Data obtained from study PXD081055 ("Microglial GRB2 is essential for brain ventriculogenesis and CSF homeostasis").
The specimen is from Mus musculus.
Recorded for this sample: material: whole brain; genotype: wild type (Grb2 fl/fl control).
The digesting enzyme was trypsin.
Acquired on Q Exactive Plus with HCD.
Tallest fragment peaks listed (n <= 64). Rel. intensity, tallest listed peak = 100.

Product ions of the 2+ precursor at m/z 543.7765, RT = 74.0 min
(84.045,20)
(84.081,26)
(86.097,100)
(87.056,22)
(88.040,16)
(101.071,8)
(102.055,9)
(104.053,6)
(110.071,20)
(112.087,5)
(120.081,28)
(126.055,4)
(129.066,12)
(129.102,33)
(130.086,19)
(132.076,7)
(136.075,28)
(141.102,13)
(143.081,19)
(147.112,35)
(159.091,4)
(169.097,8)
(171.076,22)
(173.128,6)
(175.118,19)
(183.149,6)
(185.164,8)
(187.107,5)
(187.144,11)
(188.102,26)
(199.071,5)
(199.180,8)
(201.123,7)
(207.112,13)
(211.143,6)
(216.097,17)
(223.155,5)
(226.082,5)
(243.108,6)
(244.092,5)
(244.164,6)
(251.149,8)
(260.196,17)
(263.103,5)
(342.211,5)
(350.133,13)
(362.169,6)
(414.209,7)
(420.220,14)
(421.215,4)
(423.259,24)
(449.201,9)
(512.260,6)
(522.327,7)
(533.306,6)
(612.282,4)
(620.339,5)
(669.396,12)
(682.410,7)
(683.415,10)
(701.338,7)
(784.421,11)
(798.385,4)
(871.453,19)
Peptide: NTSDFVYLK
Chance of being right: 99%
PTMs: none
Molecular formula: C50H75N11O16
Monoisotopic mass: 1085.5393 Da
Explained intensity: 57%
Bonds covered: 7 of 8
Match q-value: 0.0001
Protein's organism: Mus musculus
Observed mass: 1085.538 Da
Residues whose order the peaks leave open: N1-T2
Annotation:
(84.045,20) <?>
(84.081,26) <imm(K-17)>
(86.097,100) <imm(L/I)>
(87.056,22) <a1>
(88.040,16) <imm(D)>
(101.071,8) <?>
(102.055,9) <?>
(104.053,6) <?>
(110.071,20) <?>
(112.087,5) <?>
(120.081,28) <imm(F)>
(126.055,4) <?>
(129.066,12) <?>
(129.102,33) <y1-18>
(130.086,19) <y1-17>
(132.076,7) <?>
(136.075,28) <imm(Y)>
(141.102,13) <?>
(143.081,19) <?>
(147.112,35) <y1>
(159.091,4) <?>
(169.097,8) <?>
(171.076,22) <?>
(173.128,6) <?>
(175.118,19) <?>
(183.149,6) <?>
(185.164,8) <?>
(187.107,5) <?>
(187.144,11) <?>
(188.102,26) <a2>
(199.071,5) <b2-17>
(199.180,8) <?>
(201.123,7) <?>
(207.112,13) <?>
(211.143,6) <?>
(216.097,17) <b2>
(223.155,5) <?>
(226.082,5) <?>
(243.108,6) <?>
(244.092,5) <?>
(244.164,6) <?>
(251.149,8) <?>
(260.196,17) <y2>
(263.103,5) <int(DF)>
(342.211,5) <?>
(350.133,13) <int(SDF)>
(362.169,6) <int(DFV)>
(414.209,7) <?>
(420.220,14) <?>
(421.215,4) <?>
(423.259,24) <y3>
(449.201,9) <int(SDFV)>
(512.260,6) <?>
(522.327,7) <y4>
(533.306,6) <?>
(612.282,4) <?>
(620.339,5) <?>
(669.396,12) <y5>
(682.410,7) <?>
(683.415,10) <?>
(701.338,7) <?>
(784.421,11) <y6>
(798.385,4) <?>
(871.453,19) <y7>